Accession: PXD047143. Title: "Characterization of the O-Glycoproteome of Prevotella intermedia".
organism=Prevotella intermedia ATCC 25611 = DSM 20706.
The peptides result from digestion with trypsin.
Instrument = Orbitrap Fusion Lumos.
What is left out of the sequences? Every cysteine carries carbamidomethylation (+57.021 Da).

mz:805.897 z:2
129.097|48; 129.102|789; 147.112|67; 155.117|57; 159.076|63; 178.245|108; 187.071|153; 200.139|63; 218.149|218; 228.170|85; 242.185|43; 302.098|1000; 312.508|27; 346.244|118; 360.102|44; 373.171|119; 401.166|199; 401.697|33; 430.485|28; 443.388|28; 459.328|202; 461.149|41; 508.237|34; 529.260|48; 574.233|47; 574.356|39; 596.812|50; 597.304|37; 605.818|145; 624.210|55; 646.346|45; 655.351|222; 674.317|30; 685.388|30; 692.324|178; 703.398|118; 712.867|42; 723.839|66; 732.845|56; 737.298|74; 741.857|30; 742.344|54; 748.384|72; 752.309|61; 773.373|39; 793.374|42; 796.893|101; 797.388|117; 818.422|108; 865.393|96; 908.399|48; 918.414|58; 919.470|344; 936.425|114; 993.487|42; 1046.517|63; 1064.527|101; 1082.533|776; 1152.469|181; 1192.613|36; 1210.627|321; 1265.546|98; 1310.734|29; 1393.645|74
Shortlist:
1. DADVKYTDEDLKAK (confidence 99%)
Monoisotopic mass: 1609.7835 Da | Observed mass: 1609.779 Da | Order not shown by the fragments: none
Fragment matches:
129.097|48 ?; 129.102|789 y1-18; 147.112|67 y1; 155.117|57 ?; 159.076|63 a2; 178.245|108 ?; 187.071|153 b2; 200.139|63 y2-18; 218.149|218 y2; 228.170|85 int(VK); 242.185|43 int(LK); 302.098|1000 b3; 312.508|27 ?; 346.244|118 y3; 360.102|44 int(DED); 373.171|119 a4; 401.166|199 b4; 401.697|33 ?; 430.485|28 ?; 443.388|28 ?; 459.328|202 y4; 461.149|41 int(TDED); 508.237|34 int(KYTD); 529.260|48 b5; 574.233|47 ?; 574.356|39 y5; 596.812|50 y10-18^2; 597.304|37 y10-17^2; 605.818|145 y10^2; 624.210|55 ?; 646.346|45 y11-18^2; 655.351|222 y11^2; 674.317|30 b6-18; 685.388|30 y6-18; 692.324|178 b6; 703.398|118 y6; 712.867|42 y12^2; 723.839|66 b13-18^2; 732.845|56 b13^2; 737.298|74 ?; 741.857|30 ?; 742.344|54 ?; 748.384|72 y13^2; 752.309|61 ?; 773.373|39 ?; 793.374|42 b7; 796.893|101 precursor-18^2; 797.388|117 precursor-17^2; 818.422|108 y7; 865.393|96 ?; 908.399|48 b8; 918.414|58 ?; 919.470|344 y8; 936.425|114 ?; 993.487|42 ?; 1046.517|63 ?; 1064.527|101 y9-18; 1082.533|776 y9; 1152.469|181 b10; 1192.613|36 y10-18; 1210.627|321 y10; 1265.546|98 b11; 1310.734|29 ?; 1393.645|74 b12